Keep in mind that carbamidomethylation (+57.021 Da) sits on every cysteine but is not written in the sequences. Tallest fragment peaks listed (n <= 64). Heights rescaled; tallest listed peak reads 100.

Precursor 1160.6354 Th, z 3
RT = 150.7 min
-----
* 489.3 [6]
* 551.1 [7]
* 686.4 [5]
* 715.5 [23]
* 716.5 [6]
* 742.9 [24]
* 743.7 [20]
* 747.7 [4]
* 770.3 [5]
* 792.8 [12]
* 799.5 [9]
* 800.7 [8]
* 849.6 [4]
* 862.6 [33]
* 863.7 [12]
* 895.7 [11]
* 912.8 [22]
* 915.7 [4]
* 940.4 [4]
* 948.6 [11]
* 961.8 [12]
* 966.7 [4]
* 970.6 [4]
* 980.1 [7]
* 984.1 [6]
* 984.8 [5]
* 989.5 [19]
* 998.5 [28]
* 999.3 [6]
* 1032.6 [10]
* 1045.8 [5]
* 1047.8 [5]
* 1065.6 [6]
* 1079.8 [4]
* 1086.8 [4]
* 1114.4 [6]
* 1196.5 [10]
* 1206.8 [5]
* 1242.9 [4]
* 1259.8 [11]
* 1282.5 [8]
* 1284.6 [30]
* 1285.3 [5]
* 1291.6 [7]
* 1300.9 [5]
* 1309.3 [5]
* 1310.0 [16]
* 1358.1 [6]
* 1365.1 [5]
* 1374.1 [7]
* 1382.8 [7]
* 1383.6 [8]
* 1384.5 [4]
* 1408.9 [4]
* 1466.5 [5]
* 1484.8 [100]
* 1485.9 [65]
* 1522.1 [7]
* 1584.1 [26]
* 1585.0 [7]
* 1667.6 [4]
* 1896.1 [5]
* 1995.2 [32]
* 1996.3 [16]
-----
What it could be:
1) IKQDSNLIGPEGGVLSSTVVPQVQAVFPEGALTK picked at isotope +1, probability 85%
Calculated monoisotopic mass: 3477.8719 Da; Matched intensity: 71%; Bond coverage: 14 of 33; Order not fixed by the main ion series: I1-N6, G9-G12, G13-V14, S16-V19, P21-Q22, V23-Q24, P28-E29, G30-K34
Peak labels:
- 489.3: y5
- 686.4: b6
- 715.5: y7
- 716.5: y7 13C
- 742.9: y14^2
- 792.8: y15^2
- 799.5: b7
- 862.6: y8
- 863.7: y8 13C
- 895.7: b8-17
- 912.8: b8
- 948.6: b19^2
- 961.8: y9
- 970.6: y19-18^2
- 998.5: b20^2
- 1032.6: y10
- 1114.4: y22^2
- 1242.9: y12-17
- 1259.8: y12
- 1284.6: y26^2
- 1309.3: b26^2
- 1382.8: b27^2
- 1408.9: b14
- 1484.8: y14
- 1485.9: y14 13C
- 1522.1: b15
- 1584.1: y15
- 1585.0: y15 13C
- 1896.1: b19
- 1995.2: b20
- 1996.3: b20 13C

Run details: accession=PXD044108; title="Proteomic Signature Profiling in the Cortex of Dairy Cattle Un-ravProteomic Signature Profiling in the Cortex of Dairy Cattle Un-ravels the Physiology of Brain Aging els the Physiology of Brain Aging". The sample was taken from Bos taurus. Sample details: material: brain cortex; health: healthy; treatment: adult (7-12 years). Proteolysis was carried out with trypsin. Mass spectrometer: LTQ Orbitrap. Fragmentation method: CID. Fragments were measured at unit resolution, so match them within 0.5 m/z.